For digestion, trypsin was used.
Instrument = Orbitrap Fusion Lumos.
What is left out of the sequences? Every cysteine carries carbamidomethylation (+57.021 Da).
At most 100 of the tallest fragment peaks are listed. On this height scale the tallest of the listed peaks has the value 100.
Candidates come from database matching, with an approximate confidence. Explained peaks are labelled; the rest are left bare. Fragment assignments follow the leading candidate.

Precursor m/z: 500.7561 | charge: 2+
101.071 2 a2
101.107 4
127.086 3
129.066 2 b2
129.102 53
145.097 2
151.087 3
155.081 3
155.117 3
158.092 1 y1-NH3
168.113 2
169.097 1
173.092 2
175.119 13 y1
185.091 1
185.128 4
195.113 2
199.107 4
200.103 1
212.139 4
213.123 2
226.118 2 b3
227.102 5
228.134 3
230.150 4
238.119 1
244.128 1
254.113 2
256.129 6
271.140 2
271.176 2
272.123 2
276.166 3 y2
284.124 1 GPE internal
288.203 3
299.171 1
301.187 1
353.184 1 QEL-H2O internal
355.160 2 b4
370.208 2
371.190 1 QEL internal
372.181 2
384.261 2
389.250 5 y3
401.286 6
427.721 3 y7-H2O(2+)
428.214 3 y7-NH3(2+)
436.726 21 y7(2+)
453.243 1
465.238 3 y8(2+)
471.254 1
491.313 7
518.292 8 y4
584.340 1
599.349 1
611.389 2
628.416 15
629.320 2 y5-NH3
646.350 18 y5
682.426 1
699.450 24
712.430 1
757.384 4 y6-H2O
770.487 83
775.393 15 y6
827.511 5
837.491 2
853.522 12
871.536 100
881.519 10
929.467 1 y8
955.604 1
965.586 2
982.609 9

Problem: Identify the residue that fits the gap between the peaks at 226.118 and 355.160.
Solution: Subtraction gives 129.042, which matches the residue mass of glutamate (E) (129.043).

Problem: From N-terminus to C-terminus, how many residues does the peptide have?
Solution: Number of residues: 9.

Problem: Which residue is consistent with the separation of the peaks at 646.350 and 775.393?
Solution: The gap comes to 129.043. The residue that fits is glutamate (E), residue mass 129.043.

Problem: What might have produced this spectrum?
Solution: AGPEQELTR, probability 99%

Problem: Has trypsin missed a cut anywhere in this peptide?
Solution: Missed cleavages: none.

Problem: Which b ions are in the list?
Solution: b2, b3 and b4.

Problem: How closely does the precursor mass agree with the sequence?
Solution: Using the theoretical m/z of 500.7565, one obtains an error of -0.9 ppm.